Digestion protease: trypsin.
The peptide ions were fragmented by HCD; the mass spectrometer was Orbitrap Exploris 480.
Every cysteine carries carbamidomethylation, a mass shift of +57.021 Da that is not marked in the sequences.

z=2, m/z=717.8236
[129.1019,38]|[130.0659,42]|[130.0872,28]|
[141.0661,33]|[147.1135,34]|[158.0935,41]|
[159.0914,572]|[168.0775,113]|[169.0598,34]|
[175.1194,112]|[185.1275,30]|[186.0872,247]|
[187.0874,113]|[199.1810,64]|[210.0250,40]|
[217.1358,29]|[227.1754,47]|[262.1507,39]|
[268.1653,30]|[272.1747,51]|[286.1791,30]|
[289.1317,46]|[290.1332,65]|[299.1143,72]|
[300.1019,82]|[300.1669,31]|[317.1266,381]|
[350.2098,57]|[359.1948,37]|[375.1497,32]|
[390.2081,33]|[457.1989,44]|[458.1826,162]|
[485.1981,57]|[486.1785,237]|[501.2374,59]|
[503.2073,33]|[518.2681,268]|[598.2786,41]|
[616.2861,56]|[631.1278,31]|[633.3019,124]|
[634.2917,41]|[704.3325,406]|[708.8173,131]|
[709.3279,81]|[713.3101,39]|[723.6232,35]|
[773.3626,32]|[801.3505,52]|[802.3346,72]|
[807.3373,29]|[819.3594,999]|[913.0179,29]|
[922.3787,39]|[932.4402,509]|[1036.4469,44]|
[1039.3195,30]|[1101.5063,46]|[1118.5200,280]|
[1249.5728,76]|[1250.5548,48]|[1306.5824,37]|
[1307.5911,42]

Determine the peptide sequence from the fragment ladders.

With m/z 717.8236 and charge 2+, the precursor has a neutral mass of 1433.633 Da.

Reading the y ions from the C-terminus, with water plus a proton (19.018) as the start:
y1 175.1194: +156.1016 = R
y2 262.1507: +87.0313 = S
y3 390.2081: +128.0574 = Q
y4 518.2681: +128.0600 = Q
y 704.3325: +186.0644 = a gap (could be W, or A + D, or E + G, in either order)
y 819.3594: +115.0269 = maybe D
y 932.4402: +113.0808 = L/I
y 1118.5200: +186.0798 = W
y 1249.5728: +131.0528 = M
y 1306.5824: +57.0096 = G
Gap from the last y ion to MH+: 128.06 = Q

b series, read from the N-terminus, beginning at a proton (1.007):
b2 186.0872: +185.0799 = a gap (could be A + N, or G + Q, in either order)
b3 317.1266: +131.0394 = M
b4 503.2073: +186.0807 = W
b5 616.2861: +113.0788 = L/I

Combined: QGMWL(115.0269 Da)(186.0644 Da)QQSR. These steps give only the mass of each gap. Any L could be I.

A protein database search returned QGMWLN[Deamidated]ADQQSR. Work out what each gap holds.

Gap 115.0269 -> N[Deamidated] (115.027)
Gap 186.0644 -> AD (186.064)
The whole peptide comes to 1433.636 Da, against 1433.633 measured.

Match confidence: confident
Identified fragments:
* 158.0935 = a2
* 159.0914 = imm W
* 168.0775 = b2-H2O
* 169.0598 = b2-NH3
* 175.1194 = y1
* 186.0872 = b2
* 262.1507 = y2
* 289.1317 = a3
* 299.1143 = b3-H2O
* 300.1019 = b3-NH3
* 317.1266 = b3
* 375.1497 = int(GMW)
* 390.2081 = y3
* 485.1981 = b4-H2O
* 486.1785 = b4-NH3
* 501.2374 = y4-NH3
* 503.2073 = b4
* 518.2681 = y4
* 598.2786 = b5-H2O
* 616.2861 = b5
* 704.3325 = y6
* 708.8173 = precursor-H2O²⁺
* 713.3101 = b6-H2O
* 801.3505 = y7-H2O
* 802.3346 = y7-NH3
* 819.3594 = y7
* 932.4402 = y8
* 1118.5200 = y9
* 1249.5728 = y10
* 1306.5824 = y11
* 1307.5911 = y11+i